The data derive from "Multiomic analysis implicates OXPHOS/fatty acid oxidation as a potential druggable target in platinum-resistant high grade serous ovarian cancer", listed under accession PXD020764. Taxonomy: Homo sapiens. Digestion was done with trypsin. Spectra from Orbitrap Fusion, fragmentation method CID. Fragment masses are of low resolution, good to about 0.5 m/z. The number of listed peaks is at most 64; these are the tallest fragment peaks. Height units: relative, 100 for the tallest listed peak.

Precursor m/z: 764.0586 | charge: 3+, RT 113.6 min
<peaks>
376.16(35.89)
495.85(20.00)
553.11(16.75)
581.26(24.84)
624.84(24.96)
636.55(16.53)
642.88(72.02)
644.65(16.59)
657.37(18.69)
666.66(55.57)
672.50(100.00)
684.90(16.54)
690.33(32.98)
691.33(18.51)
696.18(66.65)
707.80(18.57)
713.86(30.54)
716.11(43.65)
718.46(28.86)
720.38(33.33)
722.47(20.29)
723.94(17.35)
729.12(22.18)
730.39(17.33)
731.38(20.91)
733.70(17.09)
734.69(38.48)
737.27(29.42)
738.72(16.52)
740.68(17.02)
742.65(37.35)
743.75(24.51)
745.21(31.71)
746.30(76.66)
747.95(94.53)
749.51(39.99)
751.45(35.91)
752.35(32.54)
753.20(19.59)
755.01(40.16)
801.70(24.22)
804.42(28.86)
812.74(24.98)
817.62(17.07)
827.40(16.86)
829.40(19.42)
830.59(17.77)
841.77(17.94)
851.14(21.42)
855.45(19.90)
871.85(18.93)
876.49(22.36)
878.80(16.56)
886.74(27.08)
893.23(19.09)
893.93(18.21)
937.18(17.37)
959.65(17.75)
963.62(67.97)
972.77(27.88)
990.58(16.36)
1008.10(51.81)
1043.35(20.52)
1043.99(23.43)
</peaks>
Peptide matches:
#1 (+229.16)-SGK(+42.01)FLWNGSGPQGLATAAADA [almost certain]
Chemical formula: C99[13C]4H157N26[15N]O32; Monoisotopic mass: 2289.1593 Da; Explained intensity: 12%; Bond coverage: 8 of 20; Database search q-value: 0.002; Source protein: ETS translocation variant 3 (ETV3, P41162); Taxon: Homo sapiens; Order not fixed by the main ion series: S1-L5, N7-S9, G10-L14, A19-A21
Assignments: 495.85 b6^2, 624.84 b9^2, 804.42 b5, 851.14 b14^2, 886.74 b15^2, 937.18 b16^2, 972.77 b17^2, 990.58 b6, 1008.10 b18^2